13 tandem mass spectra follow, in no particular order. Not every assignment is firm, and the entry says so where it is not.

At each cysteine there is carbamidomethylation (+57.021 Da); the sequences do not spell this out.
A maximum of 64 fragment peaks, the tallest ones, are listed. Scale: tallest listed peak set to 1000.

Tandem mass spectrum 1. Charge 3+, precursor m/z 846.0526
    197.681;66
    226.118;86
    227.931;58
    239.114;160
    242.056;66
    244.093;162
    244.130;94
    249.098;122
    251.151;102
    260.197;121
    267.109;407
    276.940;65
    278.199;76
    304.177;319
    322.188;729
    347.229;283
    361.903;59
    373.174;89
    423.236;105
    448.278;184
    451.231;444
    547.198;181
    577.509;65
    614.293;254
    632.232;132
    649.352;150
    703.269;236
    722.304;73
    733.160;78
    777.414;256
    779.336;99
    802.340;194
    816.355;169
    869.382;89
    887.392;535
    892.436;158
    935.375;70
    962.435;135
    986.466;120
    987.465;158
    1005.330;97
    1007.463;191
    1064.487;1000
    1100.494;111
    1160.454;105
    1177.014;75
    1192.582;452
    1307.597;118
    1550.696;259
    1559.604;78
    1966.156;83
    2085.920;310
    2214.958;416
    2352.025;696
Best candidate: ALHEYSDAVNEDKGDDQSNTSLK
Certainty: very high, 99%
Mods: none | Theoretical neutral mass: 2535.1361 Da | Bond coverage: 18 of 22 | Protein: SRP-independent targeting protein 1 (SND1, Q04007)
Ions assigned:
b(4)²⁺ 226.118
internal-HE-CO 239.114
internal-NE 244.093
internal-DK 244.130
internal-HE-H2O 249.098
internal-LH 251.151
y(2) 260.197
internal-HE 267.109
b(3)-H2O 304.177
b(3) 322.188
y(3) 347.229
internal-EDK 373.174
a(4) 423.236
y(4) 448.278
b(4) 451.231
b(5) 614.293
y(6) 649.352
y(7) 777.414
b(7) 816.355
b(8)-H2O 869.382
b(8) 887.392
y(8) 892.436
b(9) 986.466
y(9) 1007.463
y(10) 1064.487
b(10) 1100.494
y(11) 1192.582
y(12) 1307.597
y(14) 1550.696
y(19) 2085.920
y(20) 2214.958
y(21) 2352.025

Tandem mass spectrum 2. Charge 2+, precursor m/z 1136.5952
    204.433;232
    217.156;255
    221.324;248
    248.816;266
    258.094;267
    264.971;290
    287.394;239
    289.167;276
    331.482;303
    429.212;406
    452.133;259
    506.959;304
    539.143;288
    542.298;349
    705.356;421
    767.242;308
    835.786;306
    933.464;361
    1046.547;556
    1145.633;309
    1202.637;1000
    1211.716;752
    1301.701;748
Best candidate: [-17.0265]-QVAFINDSIVGVLLDTDNLSR
Certainty: high, 90%
Mods: cyclisation to pyroglutamate on the N-terminus | Theoretical neutral mass: 2271.1747 Da | Bond coverage: 7 of 20 | Protein: Elongator complex protein 1 (IKI3, Q06706)
Ions assigned:
b(4) 429.212
b(5) 542.298
y(6) 705.356
y(8) 933.464
y(9) 1046.547
y(11) 1202.637
y(12) 1301.701

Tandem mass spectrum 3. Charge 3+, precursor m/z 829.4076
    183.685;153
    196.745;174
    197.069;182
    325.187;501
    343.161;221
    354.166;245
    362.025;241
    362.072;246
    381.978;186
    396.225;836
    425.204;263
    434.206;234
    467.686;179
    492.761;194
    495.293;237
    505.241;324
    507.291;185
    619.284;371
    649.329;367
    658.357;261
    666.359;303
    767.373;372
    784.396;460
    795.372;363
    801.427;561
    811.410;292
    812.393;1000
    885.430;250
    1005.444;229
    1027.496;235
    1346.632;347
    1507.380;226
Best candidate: [-17.0265]-QELAFIENVIAQDFTTTYSANK
Certainty: high, 90%
Mods: cyclisation to pyroglutamate on the N-terminus | Theoretical neutral mass: 2485.2013 Da | Bond coverage: 6 of 21 | Protein: Myosin-4 (MYO4, P32492)
Ions assigned:
b(3) 354.166
b(4) 425.204
y(8)-H2O²⁺ 434.206
y(7) 784.396
y(8) 885.430
b(9) 1027.496
y(12) 1346.632

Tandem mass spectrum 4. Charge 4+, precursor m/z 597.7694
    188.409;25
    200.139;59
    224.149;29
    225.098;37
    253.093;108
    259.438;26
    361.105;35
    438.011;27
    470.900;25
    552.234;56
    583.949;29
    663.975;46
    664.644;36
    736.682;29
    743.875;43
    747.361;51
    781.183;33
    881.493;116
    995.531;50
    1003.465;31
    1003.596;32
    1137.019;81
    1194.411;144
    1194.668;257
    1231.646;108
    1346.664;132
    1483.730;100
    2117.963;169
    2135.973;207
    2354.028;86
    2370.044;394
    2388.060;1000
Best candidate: DHEQEHEHDSLQRPTTGSER
Certainty: high, 90%
Mods: none | Theoretical neutral mass: 2387.0486 Da | Bond coverage: 8 of 19 | Protein: Flippase kinase 1 (FPK1, P53739)
Ions assigned:
a(2) 225.098
b(2) 253.093
b(6)³⁺ 259.438
y(15)³⁺ 583.949
y(7) 747.361
y(19)²⁺ 1137.019
y(11) 1231.646
y(12) 1346.664
y(13) 1483.730
y(18)-H2O 2117.963
y(18) 2135.973
precursor 2388.060

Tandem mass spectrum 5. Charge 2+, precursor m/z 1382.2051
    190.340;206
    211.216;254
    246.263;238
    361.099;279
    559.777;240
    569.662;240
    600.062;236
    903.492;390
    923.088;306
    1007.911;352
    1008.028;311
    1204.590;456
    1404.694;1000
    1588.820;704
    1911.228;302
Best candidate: GAETTFLQDVIALSIADDASSAELLGR
Certainty: low, 60%
Ions assigned:
y(9) 903.492
y(12) 1204.590
y(14) 1404.694
y(16) 1588.820

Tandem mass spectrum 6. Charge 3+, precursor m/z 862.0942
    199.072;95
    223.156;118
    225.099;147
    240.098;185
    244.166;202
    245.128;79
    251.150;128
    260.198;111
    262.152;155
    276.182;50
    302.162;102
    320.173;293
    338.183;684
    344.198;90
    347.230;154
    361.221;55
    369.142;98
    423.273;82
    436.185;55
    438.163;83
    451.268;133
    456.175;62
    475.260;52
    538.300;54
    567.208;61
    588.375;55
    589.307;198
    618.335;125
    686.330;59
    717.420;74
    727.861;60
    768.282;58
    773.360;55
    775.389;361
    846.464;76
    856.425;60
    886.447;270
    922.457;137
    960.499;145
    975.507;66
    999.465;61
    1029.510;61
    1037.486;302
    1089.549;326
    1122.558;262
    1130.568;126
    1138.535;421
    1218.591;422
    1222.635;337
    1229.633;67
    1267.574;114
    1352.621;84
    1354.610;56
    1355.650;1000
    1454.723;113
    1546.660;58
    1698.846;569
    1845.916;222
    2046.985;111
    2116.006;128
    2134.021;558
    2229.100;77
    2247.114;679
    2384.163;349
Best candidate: LSHLSSNFPFVHENEEELQSLK
Certainty: very high, 99%
Mods: none | Theoretical neutral mass: 2583.2605 Da | Bond coverage: 16 of 21 | Protein: Probable metalloprotease ARX1 (ARX1, Q03862)
Ions assigned:
internal-HL-CO 223.156
internal-SH 225.099
internal-FP 245.128
internal-HL 251.150
y(2) 260.198
b(3)-H2O 320.173
b(3) 338.183
internal-PFV 344.198
y(3) 347.230
a(4) 423.273
internal-SSNF 436.185
b(4) 451.268
b(5) 538.300
y(5) 588.375
y(6) 717.420
y(12)²⁺ 727.861
y(7) 846.464
precursor-NH3³⁺ 856.425
b(8) 886.447
y(8) 975.507
y(9) 1089.549
b(10) 1130.568
y(10) 1218.591
b(11) 1229.633
y(11) 1355.650
y(12) 1454.723
y(14) 1698.846
y(15) 1845.916
y(17) 2046.985
y(18)-H2O 2116.006
y(18) 2134.021
y(19)-H2O 2229.100
y(19) 2247.114
y(20) 2384.163

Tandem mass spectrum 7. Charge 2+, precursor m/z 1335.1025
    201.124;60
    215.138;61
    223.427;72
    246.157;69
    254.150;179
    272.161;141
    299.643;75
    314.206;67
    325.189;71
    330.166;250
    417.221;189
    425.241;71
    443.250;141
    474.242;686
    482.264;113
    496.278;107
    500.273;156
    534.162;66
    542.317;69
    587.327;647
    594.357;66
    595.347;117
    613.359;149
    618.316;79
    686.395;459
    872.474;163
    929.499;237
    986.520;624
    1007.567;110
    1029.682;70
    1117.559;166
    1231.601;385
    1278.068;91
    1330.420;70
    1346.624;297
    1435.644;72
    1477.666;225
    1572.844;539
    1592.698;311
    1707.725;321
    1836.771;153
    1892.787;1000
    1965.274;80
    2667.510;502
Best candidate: AVTLDLYGEDDMDNMGGWVLGGNAR
Certainty: very high, 99%
Mods: none | Theoretical neutral mass: 2668.1898 Da | Bond coverage: 18 of 24 | Protein: SRP-independent targeting protein 1 (SND1, Q04007)
Ions assigned:
internal-VT 201.124
internal-TL 215.138
y(2) 246.157
b(3)-H2O 254.150
b(3) 272.161
internal-VTL 314.206
internal-TLD 330.166
y(4) 417.221
internal-TLDL 443.250
y(5) 474.242
b(5)-H2O 482.264
b(5) 500.273
y(6) 587.327
b(6)-H2O 595.347
b(6) 613.359
y(7) 686.395
y(8) 872.474
y(9) 929.499
y(10) 986.520
y(11) 1117.559
y(12) 1231.601
y(13) 1346.624
y(14) 1477.666
y(15) 1592.698
y(16) 1707.725
y(17) 1836.771

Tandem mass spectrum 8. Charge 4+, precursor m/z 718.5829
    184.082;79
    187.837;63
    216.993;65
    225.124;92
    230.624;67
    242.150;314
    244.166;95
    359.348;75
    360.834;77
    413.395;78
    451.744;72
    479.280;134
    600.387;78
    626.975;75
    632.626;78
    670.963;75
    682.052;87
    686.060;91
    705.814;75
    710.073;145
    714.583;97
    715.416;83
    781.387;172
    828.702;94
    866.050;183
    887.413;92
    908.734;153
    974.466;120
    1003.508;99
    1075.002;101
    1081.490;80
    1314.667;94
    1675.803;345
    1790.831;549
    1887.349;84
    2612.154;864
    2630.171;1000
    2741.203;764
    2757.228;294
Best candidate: LQEESHSNGVDNSNSNSDNKDSIRPK
Certainty: high, 90%
Mods: none | Theoretical neutral mass: 2870.3027 Da | Bond coverage: 8 of 25 | Protein: DNA-binding protein RAP1 (RAP1, P11938)
Ions assigned:
b(2)-NH3 225.124
b(2) 242.150
y(2) 244.166
y(8)²⁺ 479.280
y(5) 600.387
y(6) 715.416
y(14)²⁺ 781.387
y(16)-NH3²⁺ 887.413
b(10) 1081.490
y(15) 1675.803
y(16) 1790.831
y(24)-H2O 2612.154
y(24) 2630.171
y(25)-NH3 2741.203

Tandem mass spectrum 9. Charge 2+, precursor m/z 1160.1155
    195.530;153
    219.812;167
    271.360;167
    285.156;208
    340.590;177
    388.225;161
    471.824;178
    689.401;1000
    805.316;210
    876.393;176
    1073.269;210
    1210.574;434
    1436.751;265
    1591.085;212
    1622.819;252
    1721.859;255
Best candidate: LGNISIVDALLDYGADPFIANK
Certainty: high, 90%
Mods: none | Theoretical neutral mass: 2318.2158 Da | Bond coverage: 6 of 21 | Protein: Regulatory protein SWI6 (SWI6, P09959)
Ions assigned:
b(3) 285.156
y(6) 689.401
y(11) 1210.574
y(13) 1436.751
y(15) 1622.819
y(16) 1721.859

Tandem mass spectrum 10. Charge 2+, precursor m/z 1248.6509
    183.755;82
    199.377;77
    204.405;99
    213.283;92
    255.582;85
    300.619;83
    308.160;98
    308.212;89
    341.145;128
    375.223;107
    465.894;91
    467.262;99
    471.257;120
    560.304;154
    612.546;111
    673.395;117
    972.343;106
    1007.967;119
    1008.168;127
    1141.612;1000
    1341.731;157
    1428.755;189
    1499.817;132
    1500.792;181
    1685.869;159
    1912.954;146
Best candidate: QQTILNNNAASSLPEELLNALDK
Certainty: high, 90%
Mods: none | Theoretical neutral mass: 2495.2867 Da | Bond coverage: 9 of 22 | Protein: Casein kinase I homolog HRR25 (HRR25, P29295)
Ions assigned:
b(3)-NH3 341.145
y(3) 375.223
b(4) 471.257
y(5) 560.304
y(6) 673.395
y(10) 1141.612
y(12) 1341.731
y(13) 1428.755
y(14) 1499.817
y(18) 1912.954

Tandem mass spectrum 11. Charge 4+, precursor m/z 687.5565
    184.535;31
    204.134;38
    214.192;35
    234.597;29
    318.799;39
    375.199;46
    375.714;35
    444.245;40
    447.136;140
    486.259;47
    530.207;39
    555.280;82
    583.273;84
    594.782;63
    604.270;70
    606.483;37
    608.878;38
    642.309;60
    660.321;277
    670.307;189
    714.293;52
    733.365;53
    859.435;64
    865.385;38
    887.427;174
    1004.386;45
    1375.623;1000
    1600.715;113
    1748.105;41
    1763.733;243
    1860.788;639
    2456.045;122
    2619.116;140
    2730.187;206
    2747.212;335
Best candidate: KYDEITHPPSTTDDENGDKNDNGGK
Certainty: high, 90%
Mods: none | Theoretical neutral mass: 2746.1954 Da | Bond coverage: 9 of 24 | Protein: SWI/SNF complex subunit SWI3 (SWI3, P32591)
Ions assigned:
y(2) 204.134
y(4) 375.199
y(6) 604.270
a(7) 859.435
b(15)²⁺ 865.385
b(7) 887.427
b(14) 1600.715
y(17) 1763.733
y(18) 1860.788
y(23) 2456.045
y(24) 2619.116
precursor 2747.212

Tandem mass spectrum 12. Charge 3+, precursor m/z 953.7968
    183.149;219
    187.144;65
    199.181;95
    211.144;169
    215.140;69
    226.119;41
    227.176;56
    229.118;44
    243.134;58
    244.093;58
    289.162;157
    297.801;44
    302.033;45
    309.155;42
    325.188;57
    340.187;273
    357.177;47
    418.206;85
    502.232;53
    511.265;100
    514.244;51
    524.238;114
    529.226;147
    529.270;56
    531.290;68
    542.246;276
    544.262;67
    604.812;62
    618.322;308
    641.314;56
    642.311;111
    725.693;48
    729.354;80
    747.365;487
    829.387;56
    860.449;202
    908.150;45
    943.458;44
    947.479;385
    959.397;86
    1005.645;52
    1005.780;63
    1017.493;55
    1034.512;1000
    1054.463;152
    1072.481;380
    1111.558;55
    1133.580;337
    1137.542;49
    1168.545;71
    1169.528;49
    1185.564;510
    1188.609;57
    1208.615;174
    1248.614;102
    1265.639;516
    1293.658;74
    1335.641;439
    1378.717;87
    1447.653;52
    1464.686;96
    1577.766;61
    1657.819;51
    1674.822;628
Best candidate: ILDSDPTSNEIPLESDVSSLESLENR
Certainty: very high, 99%
Mods: none | Theoretical neutral mass: 2858.3669 Da | Bond coverage: 19 of 25 | Protein: Trafficking protein particle complex II-specific subunit 120 (TRS120, Q04183)
Ions assigned:
internal-IP-CO 183.149
a(2) 199.181
internal-IP 211.144
internal-EI-CO 215.140
b(2) 227.176
internal-LD 229.118
internal-EI 243.134
internal-NE 244.093
y(2) 289.162
internal-EIP 340.187
internal-NEI 357.177
y(3) 418.206
internal-PTSNE 529.226
y(4) 531.290
internal-PLESD 542.246
b(5) 544.262
y(5) 618.322
b(6) 641.314
internal-PTSNEI 642.311
y(6)-H2O 729.354
y(6) 747.365
b(8) 829.387
y(7) 860.449
y(8) 947.479
y(9)-NH3 1017.493
y(9) 1034.512
b(10)-H2O 1054.463
b(10) 1072.481
y(10) 1133.580
b(11)-NH3 1168.545
b(11) 1185.564
y(11) 1248.614
y(12) 1335.641
y(13)-NH3 1447.653
y(13) 1464.686
y(14) 1577.766
y(15) 1674.822

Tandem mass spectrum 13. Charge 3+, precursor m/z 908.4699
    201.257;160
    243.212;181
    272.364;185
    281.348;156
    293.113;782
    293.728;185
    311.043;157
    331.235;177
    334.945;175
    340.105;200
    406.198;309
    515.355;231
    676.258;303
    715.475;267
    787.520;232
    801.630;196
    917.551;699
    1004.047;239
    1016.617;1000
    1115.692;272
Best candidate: YELPSFNDDIQGTGAVVMASLIAALK
Certainty: high, 90%
Mods: none | Theoretical neutral mass: 2722.3888 Da | Bond coverage: 8 of 25 | Protein: NAD-dependent malic enzyme, mitochondrial (MAE1, P36013)
Ions assigned:
b(2) 293.113
y(3) 331.235
b(3) 406.198
y(5) 515.355
internal-PSFNDD 676.258
y(7) 715.475
y(9) 917.551
y(10) 1016.617
y(11) 1115.692

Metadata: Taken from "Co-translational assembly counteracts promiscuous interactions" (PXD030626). The sample derives from Saccharomyces cerevisiae. The proteins had been digested by trypsin. Data acquired on Orbitrap Fusion Lumos. Fragment peaks have been charge-reduced to 1+ wherever their charge could be determined.